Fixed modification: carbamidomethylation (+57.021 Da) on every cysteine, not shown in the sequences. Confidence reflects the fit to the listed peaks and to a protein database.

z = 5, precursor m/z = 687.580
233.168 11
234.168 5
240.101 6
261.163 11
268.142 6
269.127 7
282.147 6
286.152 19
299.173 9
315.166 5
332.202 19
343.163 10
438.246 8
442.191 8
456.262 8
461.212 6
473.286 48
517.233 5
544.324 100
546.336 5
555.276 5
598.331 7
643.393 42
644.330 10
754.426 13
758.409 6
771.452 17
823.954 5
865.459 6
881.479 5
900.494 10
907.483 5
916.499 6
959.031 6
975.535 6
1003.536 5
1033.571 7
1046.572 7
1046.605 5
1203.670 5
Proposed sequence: FIALSDKEGKLLRNYTQNIDTLEQVAGIQR - probable, 90%
PTMs: none
Monoisotopic mass: 3432.8365 Da
Bonds covered: 8 of 29
Taxon: Homo sapiens
Ions assigned: 233.168: a2, 261.163: b2, 286.152: y2-NH3, 299.173: int. QVA, 315.166: int. KEG, 332.202: b3, 343.163: int. NID, 456.262: y4-NH3, 473.286: y4, 544.324: y5, 643.393: y6, 754.426: y7-NH3, 758.409: b7-NH3, 771.452: y7, 900.494: y8, 1046.572: b18^2

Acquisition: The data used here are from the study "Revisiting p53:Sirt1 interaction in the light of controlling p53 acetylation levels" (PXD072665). organism=Homo sapiens. Sample details: material: recombinant Sirt1; treatment: DSBU cross-linking; extract: AspN and trypsin digest. Enzymatic digestion was performed using trypsin.